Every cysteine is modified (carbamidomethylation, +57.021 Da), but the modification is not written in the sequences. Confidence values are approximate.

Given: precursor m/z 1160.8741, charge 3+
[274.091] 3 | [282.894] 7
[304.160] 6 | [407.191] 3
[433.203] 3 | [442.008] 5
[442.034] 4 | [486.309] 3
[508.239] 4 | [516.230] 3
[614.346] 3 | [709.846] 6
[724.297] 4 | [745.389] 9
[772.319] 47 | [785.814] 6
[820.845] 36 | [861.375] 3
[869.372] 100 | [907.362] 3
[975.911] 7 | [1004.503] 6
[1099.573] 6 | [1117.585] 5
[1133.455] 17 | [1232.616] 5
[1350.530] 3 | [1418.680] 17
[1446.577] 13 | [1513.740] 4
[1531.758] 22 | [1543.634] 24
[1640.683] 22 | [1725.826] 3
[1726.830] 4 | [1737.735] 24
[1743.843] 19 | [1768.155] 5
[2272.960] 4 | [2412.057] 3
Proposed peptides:
1) KATALEMGTTIDADLPDPPPPSEPEEESEEER (0.90)
Modifications: none
Elemental formula: C146H230N36O60S
Precursor error: +6.6 ppm
Bond coverage: 15 of 31
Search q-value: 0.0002
From protein: Calpain 9 (CAPN9, A0A671TLG5)
Protein positions: 485-516
Fragment annotation: {"869.372": "y15^2", "772.319": "y13^2", "820.845": "y14^2", "1737.735": "y15", "1543.634": "y13", "1640.683": "y14", "1531.758": "b15", "1743.843": "b17", "1133.455": "y9", "1418.680": "b14", "1446.577": "y12", "745.389": "b7", "1099.573": "b11-H2O", "1004.503": "b10", "304.160": "y2", "709.846": "b14^2", "1117.585": "b11", "1232.616": "b12", "1513.740": "b15-H2O", "508.239": "int(PPPSE)", "1726.830": "b17-NH3", "907.362": "y7", "614.346": "b6", "1725.826": "b17-H2O", "433.203": "y3", "407.191": "int(PDPP)"}

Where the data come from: Organism(s): Sparus aurata. Recorded for this sample: material: skin mucus; treatment: hypoxia. Protease: trypsin. Source instrument: Q Exactive.